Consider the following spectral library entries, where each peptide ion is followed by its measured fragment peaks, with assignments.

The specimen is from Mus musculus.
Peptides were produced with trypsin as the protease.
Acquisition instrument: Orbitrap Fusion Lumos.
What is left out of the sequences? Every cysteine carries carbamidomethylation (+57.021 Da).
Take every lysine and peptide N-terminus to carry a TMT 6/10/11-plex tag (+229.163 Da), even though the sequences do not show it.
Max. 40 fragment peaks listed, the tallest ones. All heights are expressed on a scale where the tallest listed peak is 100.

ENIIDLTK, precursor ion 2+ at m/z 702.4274
136.075(7.0); 148.026(4.5); 173.149(5.4); 175.156(10.6); 188.159(5.3); 228.134(4.8) = internal NI; 230.170(100.0) = cleaved tag; 247.137(4.1); 315.259(5.4); 331.217(20.9) = a1
343.254(6.3); 359.212(35.1) = b1; 376.275(31.8) = y1; 387.534(4.1); 397.410(4.0); 426.194(4.6); 445.261(12.9) = a2; 456.339(6.3); 473.255(68.8) = b2; 477.323(23.3) = y2
558.345(41.5) = a3; 586.340(47.7) = b3; 590.407(49.9) = y3; 693.918(7.0) = prec-NH3^2; 699.423(19.8) = b4; 705.434(30.1) = y4; 738.008(4.4); 797.422(4.5) = b5-NH3; 814.451(75.6) = b5; 818.518(21.5) = y5
927.534(14.7) = b6; 931.599(4.8) = y6; 1028.584(5.4) = b7; 1045.641(11.2) = y7; 1174.685(6.2); 1229.707(4.4); 1231.717(4.9); 1246.725(30.2); 1249.733(29.5); 1346.692(4.4)
Assignment confidence: 0.99

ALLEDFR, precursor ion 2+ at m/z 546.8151
115.086(2.6); 120.080(10.1) = F immonium; 144.439(2.5); 145.635(2.0); 148.021(11.0); 158.092(7.4) = y1-NH3; 175.118(26.6) = y1; 190.097(5.7); 227.092(2.0); 230.170(13.7) = cleaved tag
242.813(2.1); 246.731(2.3); 248.180(3.3); 249.451(2.0); 251.583(2.3); 268.838(2.7); 287.150(2.7); 295.912(2.4); 298.646(2.3); 301.206(7.4) = b1
305.160(10.9) = y2-NH3; 322.187(100.0) = y2; 322.202(2.6); 386.296(8.5) = a2; 393.262(2.3); 414.291(21.6) = b2; 490.796(2.5); 499.380(3.4) = a3; 527.375(9.0) = b3; 531.105(2.4)
628.423(4.2) = a4; 656.418(12.8) = b4; 657.582(2.3); 658.357(2.8); 699.460(4.6); 771.444(58.0) = b5; 815.131(2.4); 918.475(3.5); 934.499(3.3); 936.500(21.2)
Assignment confidence: 0.95